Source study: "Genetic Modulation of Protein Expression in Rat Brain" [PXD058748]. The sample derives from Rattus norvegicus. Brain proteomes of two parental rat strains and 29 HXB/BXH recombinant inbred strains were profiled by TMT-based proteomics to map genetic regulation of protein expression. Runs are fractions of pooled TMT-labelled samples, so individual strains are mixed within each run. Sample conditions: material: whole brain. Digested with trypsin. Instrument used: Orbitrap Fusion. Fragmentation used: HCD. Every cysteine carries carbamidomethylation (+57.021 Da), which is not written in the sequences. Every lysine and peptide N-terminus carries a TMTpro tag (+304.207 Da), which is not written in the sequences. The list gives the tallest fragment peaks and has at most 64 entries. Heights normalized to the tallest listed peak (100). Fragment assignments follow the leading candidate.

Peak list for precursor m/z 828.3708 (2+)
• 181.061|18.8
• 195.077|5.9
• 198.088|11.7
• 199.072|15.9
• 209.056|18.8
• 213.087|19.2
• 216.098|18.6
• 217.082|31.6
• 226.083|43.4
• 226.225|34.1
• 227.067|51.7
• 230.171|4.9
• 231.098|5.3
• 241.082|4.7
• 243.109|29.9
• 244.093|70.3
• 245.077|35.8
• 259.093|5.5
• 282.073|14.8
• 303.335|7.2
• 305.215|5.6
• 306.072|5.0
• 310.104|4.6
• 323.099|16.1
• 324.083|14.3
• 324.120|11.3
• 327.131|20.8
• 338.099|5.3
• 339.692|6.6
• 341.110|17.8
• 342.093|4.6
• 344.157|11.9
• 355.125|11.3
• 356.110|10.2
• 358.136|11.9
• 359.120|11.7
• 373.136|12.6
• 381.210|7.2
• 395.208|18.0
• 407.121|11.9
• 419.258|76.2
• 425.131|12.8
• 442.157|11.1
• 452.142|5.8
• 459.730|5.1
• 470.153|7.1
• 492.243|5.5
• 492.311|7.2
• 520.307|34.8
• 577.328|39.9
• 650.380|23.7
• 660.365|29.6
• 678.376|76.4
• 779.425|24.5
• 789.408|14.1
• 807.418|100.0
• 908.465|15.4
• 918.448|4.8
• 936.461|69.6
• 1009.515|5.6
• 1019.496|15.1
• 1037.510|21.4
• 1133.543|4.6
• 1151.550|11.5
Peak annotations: 419.258: b1 +N; 520.307: b2 +T; 577.328: b3 +G; 678.376: b4 +T; 807.418: b5 +E; 936.461: b6 +E; 1037.510: b7 +T; 1151.550: b8 +N; 244.093: y2-H2O; 245.077: y2-NH3; 359.120: y3-H2O; 660.365: b4-H2O; 789.408: b5-H2O; 918.448: b6-H2O; 1019.496: b7-H2O; 1133.543: b8-H2O; 492.311: a2; 650.380: a4; 779.425: a5; 908.465: a6; 1009.515: a7; 198.088: internal TN-H2O; 213.087: internal TE-H2O; 216.098: internal TN; 231.098: internal TE; 241.082: internal EE-H2O; 243.109: internal NQ; 259.093: internal EE; 344.157: internal TNQ; 355.125: internal QDE-H2O; 358.136: internal NQD; 373.136: internal QDE; 305.215: tag ion
Candidate: NTGTEETNQDEN
Estimated confidence: very high
Molecular formula: C58[13C]7H103N17[15N]2O31
Monoisotopic mass: 1654.7243 Da
Backbone bonds with an ion: 8 of 11
From protein: Guanylate cyclase soluble subunit beta-1 (Gucy1b1, P20595)
Protein's organism: Rattus norvegicus
Neutral mass: 1654.727 Da